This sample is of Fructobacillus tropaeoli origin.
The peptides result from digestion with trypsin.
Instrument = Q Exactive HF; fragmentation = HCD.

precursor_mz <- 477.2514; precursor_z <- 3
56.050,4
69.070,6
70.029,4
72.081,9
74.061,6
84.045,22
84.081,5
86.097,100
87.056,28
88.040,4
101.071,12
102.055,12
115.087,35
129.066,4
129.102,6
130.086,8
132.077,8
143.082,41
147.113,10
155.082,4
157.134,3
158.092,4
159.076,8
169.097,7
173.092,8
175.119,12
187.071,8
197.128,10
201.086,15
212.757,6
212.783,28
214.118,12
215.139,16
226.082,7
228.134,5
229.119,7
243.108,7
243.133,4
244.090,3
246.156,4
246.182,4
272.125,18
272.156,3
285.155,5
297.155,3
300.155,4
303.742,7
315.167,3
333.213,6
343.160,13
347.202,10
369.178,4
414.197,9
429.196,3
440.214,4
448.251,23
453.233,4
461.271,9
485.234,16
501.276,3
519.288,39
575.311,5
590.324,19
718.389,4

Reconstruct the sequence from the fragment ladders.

Precursor neutral mass is 1428.732 Da (m/z 477.2514, charge state 3+).

y series read C-terminus first; origin at water plus a proton (19.018):
y1 175.119: +156.101 = R
y2 246.156: +71.037 = A
y3 347.202: +101.046 = T
y4 448.251: +101.049 = T
y5 519.288: +71.037 = A
y6 590.324: +71.036 = A
y7 718.389: +128.065 = Q
From: last y ion; to: whole peptide (MH+); difference: 711.35 = a gap, not read here

The b ions, taken from the N-terminus, build up from a proton (1.007):
b2 143.082: +142.075 = tentatively A + A
b3 214.118: +71.036 = A
b4 343.160: +129.042 = E
b5 414.197: +71.037 = A
b6 485.234: +71.037 = A

Joining the ladders at b 485.234 and y 718.389: 227.12 = maybe A + R, or L/I + N, or Q + V; order not shown

What the steps support is [142.075]AEAA[227.12]QAATTAR; they leave the rest open.

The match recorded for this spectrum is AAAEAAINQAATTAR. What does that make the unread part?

AA accounts for the 142.075 gap (calc. 142.074).
IN accounts for the 227.12 gap (calc. 227.127).
Peptide mass: 1428.732 Da (calculated).

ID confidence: secure
Identified fragments:
m/z 74.061: immonium T
m/z 84.045: immonium E-H2O
m/z 86.097: immonium L/I
m/z 87.056: immonium N
m/z 101.071: immonium Q
m/z 102.055: immonium E
m/z 115.087: a2
m/z 143.082: b2
m/z 155.082: AT-H2O internal
m/z 158.092: y1-NH3
m/z 173.092: AT internal
m/z 175.119: y1
m/z 201.086: AE internal
m/z 214.118: b3
m/z 228.134: IN internal
m/z 243.108: NQ internal
m/z 246.156: y2
m/z 272.125: AAE internal
m/z 315.167: a4
m/z 343.160: b4
m/z 347.202: y3
m/z 414.197: b5
m/z 448.251: y4
m/z 485.234: b6
m/z 501.276: y5-H2O
m/z 519.288: y5
m/z 590.324: y6
m/z 718.389: y7